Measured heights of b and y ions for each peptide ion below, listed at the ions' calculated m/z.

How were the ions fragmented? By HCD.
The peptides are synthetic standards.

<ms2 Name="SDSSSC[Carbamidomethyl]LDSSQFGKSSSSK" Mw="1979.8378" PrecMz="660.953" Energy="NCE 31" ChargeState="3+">
<mz>147.1128 203.0663 234.1448 290.0983 321.1768 478.2458 495.2409 565.2778 622.7913 679.3333 759.3486 802.8647 827.4258 846.3807 889.8967 955.4843 1042.5164 1129.5483 1244.5753 1357.6594</mz>
<intensity>20.3 100.0 12.9 20.9 9.6 7.8 29.4 18.7 48.8 50.3 60.0 80.4 27.2 34.4 44.5 13.1 8.6 24.1 29.1 8.8</intensity>
<ion>"y1+" "b2+" "y2+" "b3+" "y3+" "y9++" "y5+" "y11++" "y12++" "y13++" "y14++" "y15++" "y8+" "y16++" "y17++" "y9+" "y10+" "y11+" "y12+" "y13+"</ion>
</ms2>

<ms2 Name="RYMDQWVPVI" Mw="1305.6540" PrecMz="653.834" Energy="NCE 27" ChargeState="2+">
<mz>132.1019 231.1703 328.2231 440.6922 490.2263 538.7527 566.2391 694.2977 880.3770 979.4454 1175.5667</mz>
<intensity>3.5 3.0 47.1 4.1 6.1 4.7 6.6 8.3 19.5 100.0 4.4</intensity>
<ion>"y1+" "y2+" "y3+" "b6++" "b7++" "b8++" "b4+" "b5+" "b6+" "b7+" "b9+"</ion>
</ms2>

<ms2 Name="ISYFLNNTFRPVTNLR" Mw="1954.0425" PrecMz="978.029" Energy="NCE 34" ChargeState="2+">
<mz>175.1190 201.1234 288.2030 364.1867 402.2459 501.7958 503.2936 511.2551 552.3196 609.3411 699.4148 796.4388 921.4865 1256.6422 1667.8540 1780.9381</mz>
<intensity>94.8 17.9 18.5 34.0 11.3 10.3 14.3 25.3 11.1 11.0 100.0 11.8 13.0 17.5 7.5 6.9</intensity>
<ion>"y1+" "b2+" "y2+" "b3+" "y3+" "y8++" "y4+" "b4+" "y9++" "y10++" "y6+" "y13++" "y15++" "b10+" "b14+" "b15+"</ion>
</ms2>

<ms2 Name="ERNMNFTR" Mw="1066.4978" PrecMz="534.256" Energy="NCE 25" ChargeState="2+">
<mz>175.1190 286.1510 423.2350 469.7349 645.2773 782.3614 792.3458 893.3934</mz>
<intensity>27.8 4.8 4.7 100.0 5.2 21.6 6.2 15.7</intensity>
<ion>"y1+" "b2+" "y3+" "y7++" "b5+" "y6+" "b6+" "b7+"</ion>
</ms2>

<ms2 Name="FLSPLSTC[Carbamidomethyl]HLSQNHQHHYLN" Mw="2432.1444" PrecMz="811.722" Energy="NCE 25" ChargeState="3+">
<mz>261.1598 348.1918 811.8908 894.9028 938.4188 994.9608 1043.4872 1043.4979 1087.0033 1143.5453</mz>
<intensity>17.1 11.0 100.0 1.6 7.4 3.0 34.4 34.4 29.3 1.4</intensity>
<ion>"b2+" "b3+" "b14++" "y14++" "y15++" "y16++" "y17++" "b9+" "y18++" "y19++"</ion>
</ms2>

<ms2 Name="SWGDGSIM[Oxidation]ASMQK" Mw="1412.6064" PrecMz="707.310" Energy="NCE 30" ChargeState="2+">
<mz>147.1128 274.1186 275.1714 331.1401 406.2119 446.1670 493.2439 503.1885 564.2810 570.7548 590.2205 663.7945 711.3164 824.4005 911.4325 968.4540 1083.4810 1140.5023</mz>
<intensity>11.2 71.7 7.4 5.7 3.4 6.6 8.1 1.4 9.1 2.8 3.8 4.2 47.6 20.5 13.1 28.7 19.9 100.0</intensity>
<ion>"y1+" "b2+" "y2+" "b3+" "y3+" "b4+" "y4+" "b5+" "y5+" "y11++" "b6+" "y12++" "y6+" "y7+" "y8+" "y9+" "y10+" "y11+"</ion>
</ms2>